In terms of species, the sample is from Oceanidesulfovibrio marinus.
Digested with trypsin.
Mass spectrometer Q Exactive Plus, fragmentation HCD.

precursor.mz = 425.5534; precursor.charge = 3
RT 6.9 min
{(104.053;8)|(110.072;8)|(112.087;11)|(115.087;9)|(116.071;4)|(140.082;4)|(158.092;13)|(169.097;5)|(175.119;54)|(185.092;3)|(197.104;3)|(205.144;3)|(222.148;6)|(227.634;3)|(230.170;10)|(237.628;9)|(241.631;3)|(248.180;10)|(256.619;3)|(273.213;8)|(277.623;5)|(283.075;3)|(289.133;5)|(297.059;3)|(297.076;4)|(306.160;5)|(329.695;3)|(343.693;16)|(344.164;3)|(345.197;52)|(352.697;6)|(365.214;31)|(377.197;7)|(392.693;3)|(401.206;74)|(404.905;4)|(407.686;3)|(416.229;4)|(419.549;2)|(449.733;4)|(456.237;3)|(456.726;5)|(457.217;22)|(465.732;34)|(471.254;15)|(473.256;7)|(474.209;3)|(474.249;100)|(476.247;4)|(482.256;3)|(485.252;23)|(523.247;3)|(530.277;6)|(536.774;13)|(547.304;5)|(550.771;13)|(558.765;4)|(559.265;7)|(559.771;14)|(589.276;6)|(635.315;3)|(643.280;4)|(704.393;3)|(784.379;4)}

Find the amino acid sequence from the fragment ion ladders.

Taking the precursor at m/z 425.5534 with its charge of 3+, we get a neutral mass of 1273.638 Da.

Series: y; read from: C-terminus; start: water plus a proton (19.018):
y1 175.119: +156.101 = R
y2 306.160: +131.041 = M
y3 377.197: +71.037 = A
y4 474.249: +97.052 = P
y5 589.276: +115.027 = D
Going from the last y ion to the whole peptide (MH+): 685.37 = an unread stretch

Series: b; read from: N-terminus; start: a proton (1.007):
b1 345.197: +344.190 = D with the terminal +229.16
b2 473.256: +128.059 = Q
b3 530.277: +57.021 = G

From b 530.277, y 589.276 and the neutral mass: 156.10 = R

Peptide match [TMT6plex]-DQGRDPAMR; calc. mass 1273.640 Da.

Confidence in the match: 99%
Peaks accounted for: 474.249 -> y4, 401.206 -> b5++, 175.119 -> y1, 345.197 -> b1, 465.732 -> y8++, 485.252 -> b7++, 457.217 -> int. QGRD, 343.693 -> b4++, 158.092 -> y1-NH3, 550.771 -> b8++, 112.087 -> immonium R-NH3, 230.170 -> tag ion, 237.628 -> y4++, 104.053 -> immonium M, 473.256 -> b2, 377.197 -> y3, 530.277 -> b3, 589.276 -> y5, 289.133 -> y2-NH3, 456.726 -> y8-H2O++, 306.160 -> y2, 169.097 -> int. PA, 476.247 -> b7-H2O++, 784.379 -> b5-NH3, 449.733 -> b6++, 456.237 -> y4-H2O, 392.693 -> b5-NH3++, 419.549 -> prec-H2O+++